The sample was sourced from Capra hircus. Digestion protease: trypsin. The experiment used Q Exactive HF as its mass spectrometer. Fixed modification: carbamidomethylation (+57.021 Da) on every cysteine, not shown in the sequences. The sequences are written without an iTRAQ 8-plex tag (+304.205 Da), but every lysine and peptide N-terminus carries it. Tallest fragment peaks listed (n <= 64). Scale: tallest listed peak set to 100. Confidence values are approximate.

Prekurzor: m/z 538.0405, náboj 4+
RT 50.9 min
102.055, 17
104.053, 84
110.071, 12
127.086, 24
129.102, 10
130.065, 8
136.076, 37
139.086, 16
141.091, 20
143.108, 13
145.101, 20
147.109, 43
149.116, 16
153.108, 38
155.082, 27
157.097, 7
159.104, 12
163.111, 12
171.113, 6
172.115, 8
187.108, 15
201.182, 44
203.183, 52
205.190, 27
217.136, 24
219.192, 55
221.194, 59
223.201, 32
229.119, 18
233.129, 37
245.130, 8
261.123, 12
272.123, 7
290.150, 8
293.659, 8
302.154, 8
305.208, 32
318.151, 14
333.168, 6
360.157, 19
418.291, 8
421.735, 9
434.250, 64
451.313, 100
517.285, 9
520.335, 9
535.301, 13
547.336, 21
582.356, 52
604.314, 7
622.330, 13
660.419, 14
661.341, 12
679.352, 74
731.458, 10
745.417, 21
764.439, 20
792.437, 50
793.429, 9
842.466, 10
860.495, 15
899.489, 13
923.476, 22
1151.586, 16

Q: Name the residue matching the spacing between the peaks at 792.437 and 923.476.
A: A residue mass of 131.040, that of methionine (M), matches the observed gap of 131.039.

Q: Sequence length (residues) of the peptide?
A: Its length is 14 residues.

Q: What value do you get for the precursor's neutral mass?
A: Subtract 1.00728 from the m/z and multiply the result by 4: 2148.133 Da.

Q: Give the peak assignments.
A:
m/z 451.313: y1 +K
m/z 582.356: y2 +M
m/z 745.417: y3 +Y
m/z 842.466: y4 +P
m/z 421.735: y4 2+
m/z 899.489: y5 +G
m/z 434.250: b1 +E
m/z 535.301: b2 +T
m/z 622.330: b3 +S
m/z 679.352: b4 +G
m/z 792.437: b5 +L
m/z 923.476: b6 +M
m/z 1151.586: b8 +LD
m/z 517.285: b2-H2O
m/z 604.314: b3-H2O
m/z 661.341: b4-H2O
m/z 764.439: a5
m/z 127.086: int(GP-CO)
m/z 129.102: int(VG-CO)
m/z 155.082: int(GP)
m/z 157.097: int(VG)
m/z 171.113: int(GL)
m/z 217.136: int(LM-CO)
m/z 229.119: int(LD)
m/z 233.129: int(PY-CO)
m/z 245.130: int(LM)
m/z 261.123: int(PY)
m/z 272.123: int(DVG)
m/z 360.157: int(MLD)
m/z 102.055: E immonium
m/z 104.053: M immonium
m/z 136.076: Y immonium
m/z 305.208: tag ion

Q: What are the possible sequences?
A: {"ETSGLMLDVGPYMK": "99%"}

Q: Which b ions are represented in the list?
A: b1, b2, b3, b4, b5, b6 and b8.